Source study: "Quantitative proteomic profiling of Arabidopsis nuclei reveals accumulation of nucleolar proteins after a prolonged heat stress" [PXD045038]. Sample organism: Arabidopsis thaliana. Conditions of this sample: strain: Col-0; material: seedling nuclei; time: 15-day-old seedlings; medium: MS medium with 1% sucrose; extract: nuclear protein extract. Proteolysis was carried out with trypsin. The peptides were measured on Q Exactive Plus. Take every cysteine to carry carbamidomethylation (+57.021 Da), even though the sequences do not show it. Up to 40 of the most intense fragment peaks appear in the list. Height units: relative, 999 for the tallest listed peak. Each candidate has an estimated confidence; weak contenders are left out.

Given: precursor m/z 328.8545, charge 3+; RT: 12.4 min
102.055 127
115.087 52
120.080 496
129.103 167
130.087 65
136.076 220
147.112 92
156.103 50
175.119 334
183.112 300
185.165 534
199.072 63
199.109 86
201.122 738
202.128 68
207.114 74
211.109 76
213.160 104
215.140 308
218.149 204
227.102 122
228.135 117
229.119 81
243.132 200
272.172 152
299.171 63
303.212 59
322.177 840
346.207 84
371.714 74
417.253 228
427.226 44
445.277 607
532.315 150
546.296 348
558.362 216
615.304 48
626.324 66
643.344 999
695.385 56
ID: LEVPENKR
Chance of being right: 0.99
Modified residues: none; Monoisotopic mass: 983.5400 Da; Precursor mass error: +1.7 ppm; Matched intensity: 53%; Cleavages seen: 6 of 7; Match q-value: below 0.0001
Peak labels: Imm-E 102.06, y1 175.12, int EV-CO 201.12, int EV-CO iso1 202.13, a2 215.14, int PE 227.10, int EV 229.12, b2 243.13, y2 303.21, y5++ 322.18, y6++ 371.71, y3 417.25, y7-H2O++ 427.23, y4 546.30, y5-NH3 626.32, y5 643.34